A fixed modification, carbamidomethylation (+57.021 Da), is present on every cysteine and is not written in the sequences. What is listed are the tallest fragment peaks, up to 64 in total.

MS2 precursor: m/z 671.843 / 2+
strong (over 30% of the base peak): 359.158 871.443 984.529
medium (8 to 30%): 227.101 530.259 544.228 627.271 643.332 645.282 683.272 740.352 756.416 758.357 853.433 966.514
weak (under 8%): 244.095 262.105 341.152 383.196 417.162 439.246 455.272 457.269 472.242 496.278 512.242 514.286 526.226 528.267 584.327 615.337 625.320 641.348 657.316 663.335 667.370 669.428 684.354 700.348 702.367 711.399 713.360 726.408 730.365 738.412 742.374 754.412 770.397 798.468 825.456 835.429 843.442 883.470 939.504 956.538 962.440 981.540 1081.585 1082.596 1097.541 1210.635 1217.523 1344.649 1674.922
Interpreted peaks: 262.11 = y2 | 359.16 = y3 | 472.24 = y4 | 700.35 = y6 | 457.27 = b4 | 514.29 = b5 | 643.33 = b6 | 756.42 = b7 | 871.44 = b8 | 984.53 = b9 | 1081.59 = b10 | 1210.64 = b11 | 244.10 = y2-H2O | 341.15 = y3-H2O | 496.28 = b5-H2O | 625.32 = b6-H2O | 738.41 = b7-H2O | 853.43 = b8-H2O | 966.51 = b9-H2O | 615.34 = a6 | 956.54 = a9 | 663.34 = precursor-NH3 2+ | 417.16 = internal TEGE
Best match: LITEGELDIPEN
Confidence: near certain, 99%
Other candidates: none found
Modifications: none
Elemental formula: C58H95N13O23
Theoretical neutral mass: 1341.6664 Da
Intensity explained: 61%
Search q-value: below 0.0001
Protein match: 60S ribosomal protein L12 (AM587_10011388, W2JZT4)
Protein positions: 154-165

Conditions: The biological source of the sample is Phytophthora nicotianae. Experimental condition: material: zoospore flagella membrane fraction; time: zoospore stage; medium: V8 liquid medium, then 2% water agar for 7 days, zoospores released in water; extract: membrane-enriched (Mem-PER), SDS-PAGE gel band in-gel tryptic digest. Proteins were subjected to digestion with trypsin. MS/MS acquired on timsTOF Pro.